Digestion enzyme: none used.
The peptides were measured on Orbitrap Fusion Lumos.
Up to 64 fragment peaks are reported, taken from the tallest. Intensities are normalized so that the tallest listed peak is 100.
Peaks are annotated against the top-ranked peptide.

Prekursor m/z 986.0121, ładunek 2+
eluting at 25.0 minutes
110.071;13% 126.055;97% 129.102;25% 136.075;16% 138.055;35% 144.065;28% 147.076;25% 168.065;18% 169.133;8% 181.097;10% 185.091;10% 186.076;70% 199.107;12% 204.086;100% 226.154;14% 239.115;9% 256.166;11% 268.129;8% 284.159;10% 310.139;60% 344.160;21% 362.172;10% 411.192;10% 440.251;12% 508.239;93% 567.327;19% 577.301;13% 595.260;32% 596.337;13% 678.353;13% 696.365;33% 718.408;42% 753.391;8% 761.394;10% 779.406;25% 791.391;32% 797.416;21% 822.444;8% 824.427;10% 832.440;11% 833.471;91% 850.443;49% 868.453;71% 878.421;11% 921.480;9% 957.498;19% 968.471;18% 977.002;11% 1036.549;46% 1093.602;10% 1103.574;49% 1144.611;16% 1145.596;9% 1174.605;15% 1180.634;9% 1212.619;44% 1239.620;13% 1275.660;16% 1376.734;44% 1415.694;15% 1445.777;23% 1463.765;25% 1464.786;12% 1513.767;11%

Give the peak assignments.
imm H = 110.071 | imm Y = 136.075 | y1 = 147.076 | int(PT-H2O) = 181.097 | int(SP) = 185.091 | int(PT) = 199.107 | int(PK) = 226.154 | int(TH) = 239.115 | b3 = 256.166 | int(SPV) = 284.159 | y2 = 310.139 | int(PTY-H2O) = 344.160 | int(PTY) = 362.172 | y3 = 411.192 | b5-H2O = 440.251 | y4 = 508.239 | b6-H2O = 577.301 | y5 = 595.260 | int(PKSPVS) = 596.337 | b7-H2O = 678.353 | b7 = 696.365 | b8-H2O = 779.406 | y7 = 791.391 | b8 = 797.416 | b17-H2O(2+) = 822.444 | b9-H2O = 850.443 | b9 = 868.453 | y8 = 878.421 | parent-H2O(2+) = 977.002 | b11 = 1093.602 | y10 = 1103.574 | y11 = 1174.605 | b12 = 1180.634 | y12 = 1275.660 | b14 = 1376.734 | b15-H2O = 1445.777 | b15 = 1463.765 | y14 = 1513.767

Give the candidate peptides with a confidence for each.
1) AALTTHTTAPKSPVSPTYQ, 99%